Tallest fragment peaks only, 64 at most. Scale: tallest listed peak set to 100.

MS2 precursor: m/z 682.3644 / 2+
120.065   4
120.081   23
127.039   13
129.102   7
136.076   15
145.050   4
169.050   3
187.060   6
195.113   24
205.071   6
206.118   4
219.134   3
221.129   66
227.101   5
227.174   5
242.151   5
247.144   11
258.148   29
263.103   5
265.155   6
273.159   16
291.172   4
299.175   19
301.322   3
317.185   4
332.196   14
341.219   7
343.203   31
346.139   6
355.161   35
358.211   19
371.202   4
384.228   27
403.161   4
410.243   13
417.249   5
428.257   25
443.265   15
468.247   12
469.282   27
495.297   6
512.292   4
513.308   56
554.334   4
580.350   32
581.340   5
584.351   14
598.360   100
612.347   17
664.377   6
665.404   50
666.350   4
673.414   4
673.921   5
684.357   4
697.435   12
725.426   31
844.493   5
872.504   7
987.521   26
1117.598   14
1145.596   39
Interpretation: VDRQIIFDTGVT - very high, 99%
PTMs: none
Formula: C60H98N16O20
Calculated monoisotopic mass: 1362.7143 Da
Error: -0.1 ppm
Explained intensity: 26%
Bonds covered: 7 of 11
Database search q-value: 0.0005
Protein: Multicopper oxidase abr1 (abr1, Q4WZB4)
Residues: 344-355
Neutral mass: 1362.714 Da
Fragment annotation: 120.065 y1, 120.081 F immonium, 219.134 y2, 258.148 y3-H2O, 343.203 a3, 371.202 b3, 584.351 a5, 612.347 b5, 697.435 a6, 725.426 b6, 872.504 b7, 987.521 b8, 1117.598 a10, 1145.596 b10

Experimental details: Sample details: material: resting conidia. The enzyme used for digestion was trypsin. Measurements were performed with Q Exactive as the instrument.